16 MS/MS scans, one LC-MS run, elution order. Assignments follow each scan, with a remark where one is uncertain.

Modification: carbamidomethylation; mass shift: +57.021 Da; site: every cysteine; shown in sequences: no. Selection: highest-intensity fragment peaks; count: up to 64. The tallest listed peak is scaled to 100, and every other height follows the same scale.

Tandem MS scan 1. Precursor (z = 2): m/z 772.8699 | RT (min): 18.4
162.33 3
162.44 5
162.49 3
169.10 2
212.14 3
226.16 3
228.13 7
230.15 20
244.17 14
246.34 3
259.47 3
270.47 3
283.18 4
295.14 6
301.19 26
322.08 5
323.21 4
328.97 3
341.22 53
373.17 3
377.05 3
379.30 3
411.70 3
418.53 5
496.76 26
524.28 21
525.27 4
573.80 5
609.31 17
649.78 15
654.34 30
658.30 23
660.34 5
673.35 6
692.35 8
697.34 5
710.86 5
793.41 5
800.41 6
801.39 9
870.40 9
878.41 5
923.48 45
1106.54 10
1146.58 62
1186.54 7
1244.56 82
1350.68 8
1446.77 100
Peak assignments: 244.17: y2 +PK; 341.22: y3 +P; 654.34: y6 +PSE; 923.48: y9 +PTA; 1244.56: y12 +PGS[Phospho]; 658.30: y13 2+ +A; 230.15: b2 +TK; 301.19: b3 +A; 226.16: y2-H2O; 323.21: y3-H2O; 496.76: y10-H3PO4 2+; 525.27: y11-H3PO4 2+; 1146.58: y12-H3PO4; 573.80: y12-H3PO4 2+; 609.31: y13-H3PO4 2+; 649.78: y13-NH3 2+; 673.35: y14-H3PO4 2+; 212.14: b2-H2O; 283.18: b3-H2O; 524.28: b6-H3PO4; 793.41: b9-H3PO4; 1106.54: b12-H3PO4; 169.10: internal AP; 322.08: internal PGS[Phospho]
Proposed sequence: TKAPGS[Phospho]PTAPSEPPK (firm, 99%)

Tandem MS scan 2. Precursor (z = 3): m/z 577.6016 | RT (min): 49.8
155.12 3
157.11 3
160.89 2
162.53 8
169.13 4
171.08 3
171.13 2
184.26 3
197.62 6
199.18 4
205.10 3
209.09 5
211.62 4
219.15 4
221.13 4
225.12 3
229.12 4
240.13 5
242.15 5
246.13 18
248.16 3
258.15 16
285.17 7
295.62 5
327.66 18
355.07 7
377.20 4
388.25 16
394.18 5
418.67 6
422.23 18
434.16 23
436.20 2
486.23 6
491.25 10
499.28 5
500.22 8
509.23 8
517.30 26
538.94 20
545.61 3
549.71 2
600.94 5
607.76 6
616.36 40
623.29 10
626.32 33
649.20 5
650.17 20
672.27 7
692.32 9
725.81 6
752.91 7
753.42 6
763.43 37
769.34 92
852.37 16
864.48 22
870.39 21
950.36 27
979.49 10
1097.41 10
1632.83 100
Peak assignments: 388.25: y3 +LQK; 517.30: y4 +E; 616.36: y5 +V; 763.43: y6 +F; 864.48: y7 +T; 285.17: b2 +RQ; 422.23: b3 +H; 211.62: b3 2+; 434.16: b6 2+ +S[Phospho]YD; 607.76: b9 2+ +TFV; 672.27: b10 2+ +E; 258.15: y2-NH3; 499.28: y4-H2O; 491.25: b4-H3PO4; 246.13: b4-H3PO4 2+; 327.66: b5-H3PO4 2+; 769.34: b6-H3PO4; 870.39: b7-H3PO4; 950.36: b7-H2O; 1097.41: b8-H2O; 509.23: b8-H3PO4 2+; 549.71: b8-NH3 2+; 623.29: b10-H3PO4 2+; 242.15: internal LQ
Proposed sequence: RQHS[Phospho]YDTFVELQK (firm, 99%)

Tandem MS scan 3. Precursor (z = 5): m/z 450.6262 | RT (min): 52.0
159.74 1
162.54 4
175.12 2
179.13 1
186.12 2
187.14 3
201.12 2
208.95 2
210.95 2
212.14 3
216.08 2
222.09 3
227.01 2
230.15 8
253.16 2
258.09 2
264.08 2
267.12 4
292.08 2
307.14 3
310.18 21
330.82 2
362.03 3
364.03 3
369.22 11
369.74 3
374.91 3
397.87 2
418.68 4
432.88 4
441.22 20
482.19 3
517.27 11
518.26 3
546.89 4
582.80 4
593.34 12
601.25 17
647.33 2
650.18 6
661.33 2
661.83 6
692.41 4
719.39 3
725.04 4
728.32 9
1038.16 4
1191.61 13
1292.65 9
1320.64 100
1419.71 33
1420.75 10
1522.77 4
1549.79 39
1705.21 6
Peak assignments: 310.18: y2 +YK; 441.22: y3 +M; 601.25: y4 +C; 1292.65: y10; 230.15: b2 +TK; 1420.75: b12; 1549.79: b13 +E; 517.27: b13 3+; 212.14: b2-H2O; 593.34: internal PRPIE; 692.41: internal PRPIEV; 728.32: internal PCSHFV
Proposed sequence: TKPCSHFVPRPIEVCMYK (good, 90%)

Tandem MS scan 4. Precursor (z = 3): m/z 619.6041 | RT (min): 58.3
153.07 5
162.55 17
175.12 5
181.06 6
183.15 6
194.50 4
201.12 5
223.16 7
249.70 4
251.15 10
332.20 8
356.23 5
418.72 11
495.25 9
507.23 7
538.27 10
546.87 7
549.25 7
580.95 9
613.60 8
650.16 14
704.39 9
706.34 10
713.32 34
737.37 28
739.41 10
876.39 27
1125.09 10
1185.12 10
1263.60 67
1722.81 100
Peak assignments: 332.20: y3 +GQK; 495.25: y4 +Y; 713.32: y6 +SM; 876.39: y7 +Y; 507.23: y8 2+ +H; 1263.60: y10 +HL; 737.37: y12 2+ +PI; 613.60: prec-H2O 3+; 223.16: internal IH-CO; 251.15: internal IH
Proposed sequence: ESS[Phospho]PIHLHYSMYGQK (fair, 80%); ES[Phospho]SPIHLHYSMYGQK (speculative, 15%)
The fragments leave the site open.

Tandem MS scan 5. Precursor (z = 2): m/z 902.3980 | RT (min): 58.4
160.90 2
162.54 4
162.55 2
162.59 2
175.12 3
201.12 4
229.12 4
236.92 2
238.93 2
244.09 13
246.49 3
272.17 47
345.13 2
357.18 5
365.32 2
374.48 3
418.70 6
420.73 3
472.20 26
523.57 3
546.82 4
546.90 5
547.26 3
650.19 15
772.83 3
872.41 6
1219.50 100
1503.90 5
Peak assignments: 175.12: y1 +R; 272.17: y2 +P; 1219.50: y11; 229.12: b2 +DL; 357.18: b3 +Q; 472.20: b4 +D; 201.12: a2; 244.09: internal QD
Proposed sequence: DLQDIPEESESSSDPR (good, 90%)

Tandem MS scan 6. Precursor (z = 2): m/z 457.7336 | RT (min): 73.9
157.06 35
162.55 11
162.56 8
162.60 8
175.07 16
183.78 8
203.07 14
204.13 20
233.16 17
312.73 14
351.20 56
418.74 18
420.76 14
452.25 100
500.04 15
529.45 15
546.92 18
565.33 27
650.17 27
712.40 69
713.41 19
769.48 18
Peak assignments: 204.13: y2 +GK; 351.20: y3 +F; 452.25: y4 +T; 565.33: y5 +I; 712.40: y6 +F; 203.07: b2 +SD; 175.07: a2
Proposed sequence: SDFITFGK (firm, 99%)

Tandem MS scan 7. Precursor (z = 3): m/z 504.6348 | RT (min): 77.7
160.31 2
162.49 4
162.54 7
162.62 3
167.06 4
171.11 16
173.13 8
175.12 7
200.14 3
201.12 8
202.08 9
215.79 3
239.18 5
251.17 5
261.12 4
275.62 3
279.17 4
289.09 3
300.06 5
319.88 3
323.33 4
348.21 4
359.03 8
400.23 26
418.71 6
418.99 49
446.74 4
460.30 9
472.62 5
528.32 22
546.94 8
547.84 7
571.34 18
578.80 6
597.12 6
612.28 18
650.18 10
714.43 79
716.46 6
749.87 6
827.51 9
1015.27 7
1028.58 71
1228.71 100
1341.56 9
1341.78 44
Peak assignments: 175.12: y1 +R; 400.23: y3 +PQ; 528.32: y4 +K; 714.43: y6 +SV; 827.51: y7 +I; 1028.58: y9 +SN; 1228.71: y11 +SI; 1341.78: y12 +L; 171.11: b2 +GL; 571.34: b6; 547.84: b11-H2O 2+; 173.13: internal LS-CO; 201.12: internal LS; 202.08: internal SN
Proposed sequence: GLLSISNISVKPQR (firm, 99%)

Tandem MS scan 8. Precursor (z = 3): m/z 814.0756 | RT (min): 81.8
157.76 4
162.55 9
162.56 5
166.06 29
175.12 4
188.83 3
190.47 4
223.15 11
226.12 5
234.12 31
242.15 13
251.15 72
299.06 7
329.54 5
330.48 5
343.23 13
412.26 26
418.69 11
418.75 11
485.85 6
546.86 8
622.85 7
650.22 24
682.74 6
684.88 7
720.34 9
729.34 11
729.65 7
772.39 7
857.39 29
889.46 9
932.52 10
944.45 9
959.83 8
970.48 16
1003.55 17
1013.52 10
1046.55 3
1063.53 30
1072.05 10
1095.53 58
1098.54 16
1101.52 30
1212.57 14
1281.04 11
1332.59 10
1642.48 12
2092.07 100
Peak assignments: 343.23: y3 +PVK; 1101.52: y10; 1095.53: y19 2+; 251.15: b2 +IH; 729.34: b6; 857.39: b7 +Q; 970.48: b8 +L; 1098.54: b9 +Q; 412.26: y4-H3PO4; 932.52: y9-H3PO4; 1003.55: y10-H3PO4; 1212.57: y11-NH3; 622.85: y12-H3PO4 2+; 2092.07: y19-H3PO4; 1046.55: y19-H3PO4 2+; 1063.53: y19-CH4SO 2+; 223.15: a2; 242.15: internal QL; 720.34: internal PM[Oxidation]AYQL
Proposed sequence: IHPM[Oxidation]AYQLQLQAASSFKS[Phospho]PVK (good, 85%); something else (speculative, 15%)

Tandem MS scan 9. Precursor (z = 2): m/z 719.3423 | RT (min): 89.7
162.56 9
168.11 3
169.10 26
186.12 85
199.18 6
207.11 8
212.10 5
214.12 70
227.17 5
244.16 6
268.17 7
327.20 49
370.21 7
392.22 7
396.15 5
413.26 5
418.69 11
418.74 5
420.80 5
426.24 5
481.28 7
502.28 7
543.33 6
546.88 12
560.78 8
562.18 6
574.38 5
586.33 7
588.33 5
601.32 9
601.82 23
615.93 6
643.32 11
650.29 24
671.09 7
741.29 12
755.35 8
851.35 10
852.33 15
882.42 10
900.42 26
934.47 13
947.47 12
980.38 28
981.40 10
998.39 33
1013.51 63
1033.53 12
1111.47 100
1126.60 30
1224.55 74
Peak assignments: 244.16: y2 +PK; 741.29: y6; 998.39: y8 +EQ; 1111.47: y9 +I; 1224.55: y10 +I; 214.12: b2 +NV; 327.20: b3 +I; 370.21: y4-H3PO4; 643.32: y6-H3PO4; 851.35: y7-H2O; 852.33: y7-NH3; 900.42: y8-H3PO4; 980.38: y8-H2O; 1013.51: y9-H3PO4; 1126.60: y10-H3PO4; 186.12: a2; 199.18: internal II-CO; 227.17: internal II
Proposed sequence: NVIIEQSWGS[Phospho]PK (firm, 98%)

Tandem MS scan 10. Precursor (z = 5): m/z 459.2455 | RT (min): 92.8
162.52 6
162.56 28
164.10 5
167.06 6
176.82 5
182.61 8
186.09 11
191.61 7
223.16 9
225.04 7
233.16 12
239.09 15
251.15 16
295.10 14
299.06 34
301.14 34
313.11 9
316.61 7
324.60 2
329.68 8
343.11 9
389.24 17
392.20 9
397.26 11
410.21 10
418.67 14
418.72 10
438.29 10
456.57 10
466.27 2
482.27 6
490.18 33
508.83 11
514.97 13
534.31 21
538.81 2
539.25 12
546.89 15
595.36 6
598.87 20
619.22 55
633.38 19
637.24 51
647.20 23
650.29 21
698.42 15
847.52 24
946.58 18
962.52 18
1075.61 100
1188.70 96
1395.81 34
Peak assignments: 397.26: y3 +HIK; 534.31: y4 +H; 633.38: y5 +V; 847.52: y7 +TI; 946.58: y8 +V; 598.87: y10 2+ +HI; 1395.81: y12 +AQ; 698.42: y12 2+; 514.97: y13 3+ +F; 637.24: b5; 490.18: b4-H2O; 539.25: b5-H3PO4; 619.22: b5-H2O
Proposed sequence: RS[Phospho]PSELFAQHIVTIVHHIK (good, 95%)

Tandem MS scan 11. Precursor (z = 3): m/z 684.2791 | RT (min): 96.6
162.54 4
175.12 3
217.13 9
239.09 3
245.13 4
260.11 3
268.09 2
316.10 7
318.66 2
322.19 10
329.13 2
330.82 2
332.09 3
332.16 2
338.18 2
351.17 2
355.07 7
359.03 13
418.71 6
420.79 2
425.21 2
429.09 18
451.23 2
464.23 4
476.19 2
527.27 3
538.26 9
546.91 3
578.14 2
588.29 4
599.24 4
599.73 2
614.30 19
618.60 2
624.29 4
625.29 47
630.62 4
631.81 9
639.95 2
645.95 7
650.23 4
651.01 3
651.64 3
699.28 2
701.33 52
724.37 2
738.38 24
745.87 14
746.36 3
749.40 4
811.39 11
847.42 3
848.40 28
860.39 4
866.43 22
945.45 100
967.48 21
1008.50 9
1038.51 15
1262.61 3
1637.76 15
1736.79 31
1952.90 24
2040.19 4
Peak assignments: 175.12: y1 +R; 322.19: y2 +F; 451.23: y3 +E; 538.26: y4 +S; 625.29: y5 +S; 738.38: y6 +I; 866.43: y7 +Q; 967.48: y8 +T; 1038.51: y9 +A; 588.29: y10 2+ +H; 1262.61: y11 +S; 631.81: y11 2+; 745.87: y13 2+ +DI; 811.39: y14 2+ +M; 1736.79: y15 +D; 425.21: y7-NH3 2+; 332.09: b3-H3PO4; 338.18: internal ISH
Proposed sequence: S[Phospho]M[Oxidation]DMDISHATQISSEFR (good, 90%); S[Phospho]MDM[Oxidation]DISHATQISSEFR (speculative, 5%)
The fragments leave the site open.

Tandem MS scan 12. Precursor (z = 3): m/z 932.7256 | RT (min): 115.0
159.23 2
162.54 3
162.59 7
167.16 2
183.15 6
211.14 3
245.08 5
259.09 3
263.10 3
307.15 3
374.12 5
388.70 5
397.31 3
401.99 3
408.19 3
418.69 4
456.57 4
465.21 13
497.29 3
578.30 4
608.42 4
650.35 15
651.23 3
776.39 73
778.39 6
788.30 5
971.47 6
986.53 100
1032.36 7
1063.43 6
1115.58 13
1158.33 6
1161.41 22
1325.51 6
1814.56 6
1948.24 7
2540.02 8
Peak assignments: 307.15: y2 +CK; 408.19: y3 +T; 465.21: y4 +G; 578.30: y5 +I; 776.39: y7 +PT; 388.70: y7 2+; 986.53: y9 +PL; 1115.58: y10 +E; 788.30: b6; 1032.36: b8 +DE; 1161.41: b9 +E; 1325.51: b22 2+; 1063.43: b9-H3PO4; 183.15: internal PL-CO; 211.14: internal PL; 245.08: internal DE; 259.09: internal EE; 263.10: internal FD; 374.12: internal DEE
Proposed sequence: SRS[Phospho]TEFDEEFDEEEPLPTIGTCK (tentative, 50%); SRST[Phospho]EFDEEFDEEEPLPTIGTCK (speculative, 30%); S[Phospho]RSTEFDEEFDEEEPLPTIGTCK (speculative, 20%)
The fragments leave the site open.

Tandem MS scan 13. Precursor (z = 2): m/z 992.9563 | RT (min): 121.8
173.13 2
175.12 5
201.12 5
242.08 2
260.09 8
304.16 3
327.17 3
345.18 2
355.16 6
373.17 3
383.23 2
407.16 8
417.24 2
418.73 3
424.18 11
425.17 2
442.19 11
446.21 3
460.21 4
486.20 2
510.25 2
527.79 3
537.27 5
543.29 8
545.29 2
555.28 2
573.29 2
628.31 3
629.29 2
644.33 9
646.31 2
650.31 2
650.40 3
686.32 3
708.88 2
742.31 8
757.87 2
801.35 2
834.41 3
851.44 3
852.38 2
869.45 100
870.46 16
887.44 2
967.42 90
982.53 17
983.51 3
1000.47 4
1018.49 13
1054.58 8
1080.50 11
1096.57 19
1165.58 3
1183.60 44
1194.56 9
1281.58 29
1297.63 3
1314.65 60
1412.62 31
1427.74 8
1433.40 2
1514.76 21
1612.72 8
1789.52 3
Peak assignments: 175.12: y1 +R; 304.16: y2 +E; 417.24: y3 +L; 742.31: y6 +TGS[Phospho]; 967.42: y8 +PQ; 1080.50: y9 +L; 1194.56: y10 +N; 1281.58: y11 +S; 1412.62: y12 +M; 1612.72: y14 +SI; 260.09: b3 +GDS; 373.17: b4 +I; 460.21: b5 +S; 573.29: b6 +I; 1018.49: b10; 543.29: y5-H3PO4; 644.33: y6-H3PO4; 852.38: y7-H2O; 869.45: y8-H3PO4; 982.53: y9-H3PO4; 1096.57: y10-H3PO4; 1183.60: y11-H3PO4; 1314.65: y12-H3PO4; 1427.74: y13-H3PO4; 1514.76: y14-H3PO4; 757.87: y14-H3PO4 2+; 242.08: b3-H2O; 355.16: b4-H2O; 442.19: b5-H2O; 555.28: b6-H2O; 686.32: b7-H2O; 1000.47: b10-H2O; 345.18: a4; 545.29: a6; 173.13: internal SI-CO; 201.12: internal SI; 327.17: internal PQT; 446.21: internal IMSN
Proposed sequence: GDSISIMSNLPQTGS[Phospho]LER (good, 95%); GDSISIMSNLPQT[Phospho]GSLER (speculative, 5%)
The fragments leave the site open.

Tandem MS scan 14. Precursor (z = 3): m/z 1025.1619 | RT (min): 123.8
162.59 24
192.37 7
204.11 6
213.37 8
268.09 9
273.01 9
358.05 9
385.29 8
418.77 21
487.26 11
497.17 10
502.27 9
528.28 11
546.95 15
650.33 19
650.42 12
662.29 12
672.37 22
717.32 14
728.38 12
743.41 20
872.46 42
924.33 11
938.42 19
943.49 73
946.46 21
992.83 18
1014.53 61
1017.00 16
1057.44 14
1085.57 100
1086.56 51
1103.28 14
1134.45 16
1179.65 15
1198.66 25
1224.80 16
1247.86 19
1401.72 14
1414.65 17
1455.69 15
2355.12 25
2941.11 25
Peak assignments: 502.27: y4; 672.37: y6 +AV; 743.41: y7 +A; 872.46: y8 +E; 943.49: y9 +A; 1014.53: y10 +A; 1085.57: y11 +A; 1198.66: y12 +I; 717.32: b13 2+; 938.42: b18 2+; 1414.65: b28 2+; 1017.00: b21-H3PO4 2+
Proposed sequence: S[Phospho]QSKGSVTQAHLEEAGNAIAAAEAAVQQAR (tentative, 55%); SQSKGS[Phospho]VTQAHLEEAGNAIAAAEAAVQQAR (speculative, 15%); SQS[Phospho]KGSVTQAHLEEAGNAIAAAEAAVQQAR (speculative, 10%); SQSKGSVT[Phospho]QAHLEEAGNAIAAAEAAVQQAR (speculative, 5%)
The fragments leave the site open.

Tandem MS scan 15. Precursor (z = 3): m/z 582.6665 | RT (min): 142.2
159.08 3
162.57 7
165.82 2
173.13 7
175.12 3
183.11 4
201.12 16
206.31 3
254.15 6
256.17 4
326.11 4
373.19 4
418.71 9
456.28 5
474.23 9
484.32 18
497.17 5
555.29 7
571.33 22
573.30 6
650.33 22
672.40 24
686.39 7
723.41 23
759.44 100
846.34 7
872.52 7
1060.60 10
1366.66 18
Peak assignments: 175.12: y1 +R; 484.32: y4 +PLV; 672.40: y6 +TS; 759.44: y7 +S; 872.52: y8 +L; 1060.60: y10 +TS; 201.12: b2 +VT; 474.23: b5 +AAM; 573.30: b6 +V; 686.39: b7 +L; 183.11: b2-H2O; 254.15: b3-H2O; 555.29: b6-H2O; 173.13: a2
Proposed sequence: VTAAMVLTSLSTSPLVR (firm, 99%)

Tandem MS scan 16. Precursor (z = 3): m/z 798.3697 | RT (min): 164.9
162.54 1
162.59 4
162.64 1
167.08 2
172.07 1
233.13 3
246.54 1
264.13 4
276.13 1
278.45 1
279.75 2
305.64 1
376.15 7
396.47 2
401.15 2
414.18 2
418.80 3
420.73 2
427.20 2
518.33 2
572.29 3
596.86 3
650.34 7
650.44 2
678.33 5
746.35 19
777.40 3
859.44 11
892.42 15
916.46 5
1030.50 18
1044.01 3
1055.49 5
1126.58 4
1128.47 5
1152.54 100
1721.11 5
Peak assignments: 678.33: y6; 777.40: y7 +V; 892.42: y8 +D; 1055.49: y9 +Y; 1152.54: y10 +P; 1128.47: b10; 167.08: b2-H3PO4; 264.13: b3-H3PO4; 427.20: b4-H3PO4; 746.35: b7-H3PO4; 859.44: b8-H3PO4; 916.46: b9-H3PO4; 1030.50: b10-H3PO4; 172.07: internal GN; 376.15: internal PYD
Proposed sequence: S[Phospho]PPYTAFLGNLPYDVSEDSIK (firm, 98%)

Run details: The sample was prepared from Carassius carassius. Sample details: material: brain; extract: phosphopeptides (TiO2 enrichment). Enzyme used for proteolysis: trypsin. The instrument used was Q Exactive.